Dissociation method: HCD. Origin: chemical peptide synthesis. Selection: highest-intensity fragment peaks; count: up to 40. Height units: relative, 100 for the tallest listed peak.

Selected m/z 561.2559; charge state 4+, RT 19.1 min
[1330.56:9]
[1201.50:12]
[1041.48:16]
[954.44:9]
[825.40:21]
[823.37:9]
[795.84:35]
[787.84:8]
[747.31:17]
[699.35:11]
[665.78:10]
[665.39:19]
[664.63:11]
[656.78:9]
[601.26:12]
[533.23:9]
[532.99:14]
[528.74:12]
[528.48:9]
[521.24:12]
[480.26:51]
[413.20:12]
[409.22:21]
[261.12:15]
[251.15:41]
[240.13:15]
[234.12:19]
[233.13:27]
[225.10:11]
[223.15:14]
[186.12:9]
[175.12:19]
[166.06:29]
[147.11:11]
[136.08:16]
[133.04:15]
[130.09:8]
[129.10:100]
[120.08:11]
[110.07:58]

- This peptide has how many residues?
  Residue count: 19.

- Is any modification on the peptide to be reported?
  Yes, it is modified: carbamidomethylation on C10 and carbamidomethylation on C13.

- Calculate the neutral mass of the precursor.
  Multiplying (m/z − 1.00728) by 4 gives a neutral mass of 2240.994 Da.

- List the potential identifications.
  IHSGEKPYEC(+57.02)SEC(+57.02)GKAFSR
Confidence: 99%

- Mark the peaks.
  110.07 Imm-H; 120.08 Imm-F; 133.04 Imm-C(cam); 136.08 Imm-Y; 175.12 y1; 186.12 internal GK; 223.15 a2; 225.10 internal HS; 233.13 internal PY-CO; 251.15 b2; 261.12 internal PY; 409.22 y3; 413.20 y7 2+; 480.26 y4; 521.24 b9 2+; 532.99 y18 4+; 533.23 y18 4+ 13C; 601.26 b10 2+; 656.78 y11-H2O 2+; 664.63 y17 3+; 665.39 y6; 665.78 y11 2+; 747.31 y12 2+; 795.84 y13 2+; 825.40 y7; 954.44 y8; 1041.48 b9; 1201.50 y10; 1330.56 y11